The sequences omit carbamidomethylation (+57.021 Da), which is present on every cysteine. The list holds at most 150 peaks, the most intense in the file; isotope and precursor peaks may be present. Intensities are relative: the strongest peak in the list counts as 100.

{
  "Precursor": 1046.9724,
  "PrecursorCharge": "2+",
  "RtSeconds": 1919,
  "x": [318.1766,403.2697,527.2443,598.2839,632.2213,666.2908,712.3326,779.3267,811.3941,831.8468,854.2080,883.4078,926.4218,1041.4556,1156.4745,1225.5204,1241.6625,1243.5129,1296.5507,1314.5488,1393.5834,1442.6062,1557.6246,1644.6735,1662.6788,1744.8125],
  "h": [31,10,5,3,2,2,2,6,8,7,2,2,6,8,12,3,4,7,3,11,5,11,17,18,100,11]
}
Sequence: IFGLPGDEKANVDDDSAQDS
Chance of being right: 0.90
Mods: none
Molecular formula: C87H133N23O37
Precursor mass error: +3.3 ppm
Cleavages seen: 4 of 19
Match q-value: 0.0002
Residues whose order the peaks leave open: I1-L4, P5-D7, E8-V12, D13-A17, Q18-S20
Identified fragments:
598.2839,internal PGDEKA
831.8468,y16++
1241.6625,b12+
1393.5834,y13+
1644.6735,y16-H2O+
1662.6788,y16+
1744.8125,b17+

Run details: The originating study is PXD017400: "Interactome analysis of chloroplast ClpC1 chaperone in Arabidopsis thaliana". Derived from Arabidopsis thaliana. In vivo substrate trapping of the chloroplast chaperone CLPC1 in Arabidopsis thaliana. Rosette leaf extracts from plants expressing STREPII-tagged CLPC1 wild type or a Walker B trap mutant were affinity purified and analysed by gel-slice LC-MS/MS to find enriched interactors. Sample conditions: material: rosette leaf, StrepTactin affinity eluate. Protease used: trypsin. MS instrument: Q Exactive.